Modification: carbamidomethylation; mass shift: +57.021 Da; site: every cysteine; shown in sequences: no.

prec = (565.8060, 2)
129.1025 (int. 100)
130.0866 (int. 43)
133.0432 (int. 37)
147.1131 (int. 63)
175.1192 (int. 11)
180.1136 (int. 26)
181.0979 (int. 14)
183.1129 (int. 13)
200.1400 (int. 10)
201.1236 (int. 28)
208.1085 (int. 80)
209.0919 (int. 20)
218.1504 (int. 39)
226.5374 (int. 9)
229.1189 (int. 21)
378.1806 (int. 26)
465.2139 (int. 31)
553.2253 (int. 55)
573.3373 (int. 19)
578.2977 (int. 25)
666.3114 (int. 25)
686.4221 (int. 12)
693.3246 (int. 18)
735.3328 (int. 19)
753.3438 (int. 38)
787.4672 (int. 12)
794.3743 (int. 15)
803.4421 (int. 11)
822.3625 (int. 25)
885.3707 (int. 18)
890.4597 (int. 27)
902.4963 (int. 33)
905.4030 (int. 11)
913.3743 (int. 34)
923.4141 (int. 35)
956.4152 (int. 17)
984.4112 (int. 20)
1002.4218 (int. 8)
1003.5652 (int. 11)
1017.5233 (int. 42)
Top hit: IDDTINQAIK, fairly high; IDDTINQIAK, very low
The order of two neighbouring residues is in doubt.
Modified residues: none
Elemental formula: C48H83N13O18
Theoretical neutral mass: 1129.5979 Da
Error: -0.4 ppm
Matched intensity: 34%
Bond coverage: 6 of 9
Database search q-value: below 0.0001
Observed mass: 1129.597 Da
What each peak is for the leading candidate:
129.1025 (int. 100) y1-H2O
130.0866 (int. 43) y1-NH3
133.0432 (int. 37) ?
147.1131 (int. 63) y1
175.1192 (int. 11) ?
180.1136 (int. 26) ?
181.0979 (int. 14) ?
183.1129 (int. 13) ?
200.1400 (int. 10) ?
201.1236 (int. 28) a2
208.1085 (int. 80) ?
209.0919 (int. 20) ?
218.1504 (int. 39) ?
226.5374 (int. 9) ?
229.1189 (int. 21) b2
378.1806 (int. 26) ?
465.2139 (int. 31) ?
553.2253 (int. 55) ?
573.3373 (int. 19) y5
578.2977 (int. 25) ?
666.3114 (int. 25) ?
686.4221 (int. 12) y6
693.3246 (int. 18) ?
735.3328 (int. 19) ?
753.3438 (int. 38) ?
787.4672 (int. 12) y7
794.3743 (int. 15) ?
803.4421 (int. 11) ?
822.3625 (int. 25) ?
885.3707 (int. 18) ?
890.4597 (int. 27) ?
902.4963 (int. 33) y8
905.4030 (int. 11) ?
913.3743 (int. 34) ?
923.4141 (int. 35) ?
956.4152 (int. 17) ?
984.4112 (int. 20) ?
1002.4218 (int. 8) ?
1003.5652 (int. 11) ?
1017.5233 (int. 42) y9

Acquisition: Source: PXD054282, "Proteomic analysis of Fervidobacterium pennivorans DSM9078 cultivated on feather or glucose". The material is from Fervidobacterium pennivorans DSM 9078. Experimental condition: strain: DSM 9078; genome: CP003260. Cleaved with trypsin. The spectra were recorded on Orbitrap Exploris 480.